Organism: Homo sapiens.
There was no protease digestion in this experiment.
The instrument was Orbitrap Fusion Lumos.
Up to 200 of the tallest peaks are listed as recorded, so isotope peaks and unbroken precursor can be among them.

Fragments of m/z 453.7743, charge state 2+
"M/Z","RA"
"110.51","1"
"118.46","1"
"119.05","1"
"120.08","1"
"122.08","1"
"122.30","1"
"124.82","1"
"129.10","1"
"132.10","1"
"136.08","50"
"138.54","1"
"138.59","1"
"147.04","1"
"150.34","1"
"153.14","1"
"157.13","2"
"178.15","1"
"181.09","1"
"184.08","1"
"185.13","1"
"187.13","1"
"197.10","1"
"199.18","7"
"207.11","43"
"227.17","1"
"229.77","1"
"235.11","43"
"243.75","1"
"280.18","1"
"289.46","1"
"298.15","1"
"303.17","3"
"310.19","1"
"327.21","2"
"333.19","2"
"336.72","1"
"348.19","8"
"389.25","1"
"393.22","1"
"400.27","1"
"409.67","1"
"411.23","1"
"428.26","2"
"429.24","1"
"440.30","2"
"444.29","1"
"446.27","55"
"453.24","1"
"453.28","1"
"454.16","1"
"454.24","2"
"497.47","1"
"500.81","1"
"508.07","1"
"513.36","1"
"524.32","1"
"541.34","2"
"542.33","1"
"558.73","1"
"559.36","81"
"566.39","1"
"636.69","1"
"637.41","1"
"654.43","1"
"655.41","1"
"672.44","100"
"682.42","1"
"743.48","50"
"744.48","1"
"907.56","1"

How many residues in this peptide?
Number of residues: 8.

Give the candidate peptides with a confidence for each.
  YALLGRTL (confidence 0.98)

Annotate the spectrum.
* 672.44 = y6+
* 559.36 = y5+
* 446.27 = y4+
* 136.08 = immonium Y
* 743.48 = y7+
* 207.11 = a2+
* 235.11 = b2+
* 348.19 = b3+
* 199.18 = internal LL-CO
* 428.26 = y4-H2O+
* 541.34 = y5-H2O+
* 440.30 = internal LLGR
* 157.13 = internal AL-CO
* 327.21 = internal LGR
* 227.17 = internal LL
* 429.24 = y4-NH3+
* 654.43 = y6-H2O+
* 655.41 = y6-NH3+
* 185.13 = internal AL
* 542.33 = y5-NH3+
* 389.25 = y3+
* 744.48 = y7+ M+1
* 336.72 = y6++
* 280.18 = y5++
* 132.10 = y1+

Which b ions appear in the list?
b2 and b3.

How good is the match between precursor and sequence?
The error is +0.7 ppm, given a calculated m/z of 453.7740.

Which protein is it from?
C-C chemokine receptor type 10 (CCR10, P46092), residues 227 to 234.

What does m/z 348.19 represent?
The ion at m/z 348.19 is b3+, corresponding to the first 3 residues (YAL), charge 1+.